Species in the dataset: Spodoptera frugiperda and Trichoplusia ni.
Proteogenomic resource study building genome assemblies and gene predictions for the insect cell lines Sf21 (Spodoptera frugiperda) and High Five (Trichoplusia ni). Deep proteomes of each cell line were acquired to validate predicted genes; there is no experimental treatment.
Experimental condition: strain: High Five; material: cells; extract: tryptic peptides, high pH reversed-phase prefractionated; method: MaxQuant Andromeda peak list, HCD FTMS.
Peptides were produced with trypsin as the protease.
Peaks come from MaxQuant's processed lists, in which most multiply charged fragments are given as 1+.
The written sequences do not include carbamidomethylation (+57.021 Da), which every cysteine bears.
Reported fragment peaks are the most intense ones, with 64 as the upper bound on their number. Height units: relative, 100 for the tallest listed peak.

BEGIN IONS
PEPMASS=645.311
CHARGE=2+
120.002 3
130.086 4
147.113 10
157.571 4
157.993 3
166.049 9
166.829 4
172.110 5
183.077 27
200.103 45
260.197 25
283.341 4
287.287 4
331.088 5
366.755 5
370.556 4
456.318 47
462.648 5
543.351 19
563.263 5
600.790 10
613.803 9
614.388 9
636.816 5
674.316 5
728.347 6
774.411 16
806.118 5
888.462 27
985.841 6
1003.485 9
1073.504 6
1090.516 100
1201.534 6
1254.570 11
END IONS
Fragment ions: {"y1 +K": 147.113, "y2 +L": 260.197, "y4 +PV": 456.318, "y5 +S": 543.351, "y6 +A": 614.388, "y8 +NC": 888.462, "y9 +D": 1003.485, "y10 +S": 1090.516, "b2 +AQ": 200.103, "y1-NH3": 130.086, "y10-NH3": 1073.504, "y11-H2O++": 600.790, "b2-NH3": 183.077, "a2": 172.110}
Suggested sequence: AQSDNCASPVLK 99%
Modified residues: only the fixed ones | Calculated mass: 1288.6082 Da | Matched intensity: 73% | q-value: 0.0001 | Order not shown by the fragments: A1-Q2, N5-C6, P9-V10